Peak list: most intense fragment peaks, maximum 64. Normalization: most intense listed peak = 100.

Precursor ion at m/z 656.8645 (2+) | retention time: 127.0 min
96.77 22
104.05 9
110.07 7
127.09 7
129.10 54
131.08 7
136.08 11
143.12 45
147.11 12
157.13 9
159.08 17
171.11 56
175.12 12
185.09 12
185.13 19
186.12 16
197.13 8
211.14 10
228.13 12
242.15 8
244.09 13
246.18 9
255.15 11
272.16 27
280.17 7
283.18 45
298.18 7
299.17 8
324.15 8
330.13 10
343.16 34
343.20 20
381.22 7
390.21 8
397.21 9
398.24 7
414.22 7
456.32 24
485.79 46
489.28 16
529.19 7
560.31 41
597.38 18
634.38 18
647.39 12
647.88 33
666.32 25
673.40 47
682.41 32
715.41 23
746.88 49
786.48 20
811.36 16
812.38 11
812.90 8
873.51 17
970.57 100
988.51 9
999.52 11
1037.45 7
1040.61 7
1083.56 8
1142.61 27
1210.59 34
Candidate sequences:
1) VAGDPSILAVNTR | high, 95%
PTMs: none
Elemental formula: C56H97N17O19
Monoisotopic mass: 1311.7147 Da
Precursor error: -0.2 ppm
Cleavages seen: 10 of 12
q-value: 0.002
Precursor neutral mass: 1311.714 Da
Cleavage: one end was not made by the enzyme
Stretches of unproven order: V1-A2, N11-T12
Fragment ions: y9 (970.57); b2 (171.11); y6 (673.40); y9++ (485.79); a2 (143.12); y5 (560.31); b4 (343.16); y11 (1142.61); y7 (786.48); y8 (873.51); y4 (489.28); int AGD (244.09); y1 (175.12); b3 (228.13); y3 (390.21); int PSI (298.18); int PSI-H2O (280.17); int LAVN (398.24)

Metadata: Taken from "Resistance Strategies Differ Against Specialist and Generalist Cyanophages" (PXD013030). Recorded for this sample: organism: Synechococcus; treatment: cyanophage infection. Protease: trypsin. Acquired on Q Exactive with HCD.